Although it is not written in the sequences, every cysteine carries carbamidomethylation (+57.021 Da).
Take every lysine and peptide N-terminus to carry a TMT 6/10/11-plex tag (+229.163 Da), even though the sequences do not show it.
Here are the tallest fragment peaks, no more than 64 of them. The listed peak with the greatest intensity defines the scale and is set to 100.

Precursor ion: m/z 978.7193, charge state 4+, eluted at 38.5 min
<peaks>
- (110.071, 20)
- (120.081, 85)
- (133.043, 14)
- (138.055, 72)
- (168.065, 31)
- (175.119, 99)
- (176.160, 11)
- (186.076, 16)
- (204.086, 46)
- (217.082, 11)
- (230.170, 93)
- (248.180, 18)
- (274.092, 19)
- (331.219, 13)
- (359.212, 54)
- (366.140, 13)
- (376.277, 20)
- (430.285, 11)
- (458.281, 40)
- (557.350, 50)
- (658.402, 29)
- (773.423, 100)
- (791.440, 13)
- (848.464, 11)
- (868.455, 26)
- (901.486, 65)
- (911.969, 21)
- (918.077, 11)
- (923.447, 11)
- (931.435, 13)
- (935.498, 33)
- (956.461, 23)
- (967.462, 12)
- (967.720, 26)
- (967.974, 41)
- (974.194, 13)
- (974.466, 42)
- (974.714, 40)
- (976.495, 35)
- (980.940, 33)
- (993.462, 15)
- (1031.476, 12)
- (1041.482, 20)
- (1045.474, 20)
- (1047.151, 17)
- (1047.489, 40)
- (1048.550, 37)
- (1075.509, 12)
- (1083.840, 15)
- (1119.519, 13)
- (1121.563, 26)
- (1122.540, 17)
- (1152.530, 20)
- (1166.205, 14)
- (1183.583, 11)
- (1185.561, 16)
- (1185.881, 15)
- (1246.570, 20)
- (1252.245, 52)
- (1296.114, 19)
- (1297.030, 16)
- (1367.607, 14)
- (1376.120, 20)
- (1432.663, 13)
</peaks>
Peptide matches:
  EVVTDQFLCSGTQEDESPCKGESGGAVFLER with a sodium ion in place of a proton (+21.982 Da) (unlocalised), probability 90%
From protein: Complement C2 (C2, P06681); Position in protein: 657-687
Peak labels:
mz,ion
120.08,imm F
133.04,imm C(cam)
175.12,y1
217.08,int TD
230.17,intact tag
331.22,a1
359.21,b1
430.29,a2
458.28,b2
557.35,b3
658.40,b4
773.42,b5
791.44,y7
848.46,y8
868.46,y14^2
901.49,b6
911.97,y15^2
935.50,y9
967.97,y16-NH3^2
974.47,prec-NH3^4
974.71,prec-NH3^4+i
976.50,y16^2
1047.15,y26^3
1047.49,y26^3+i
1048.55,b7
1121.56,y11
1296.11,y22^2
1367.61,y23-NH3^2
1376.12,y23^2
1432.66,y24^2

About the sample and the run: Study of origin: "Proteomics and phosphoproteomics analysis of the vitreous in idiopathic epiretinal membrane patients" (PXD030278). The origin of the sample is Homo sapiens. Protein cleavage by trypsin. Peptides were fragmented with HCD and the spectra were recorded on Orbitrap Exploris 480.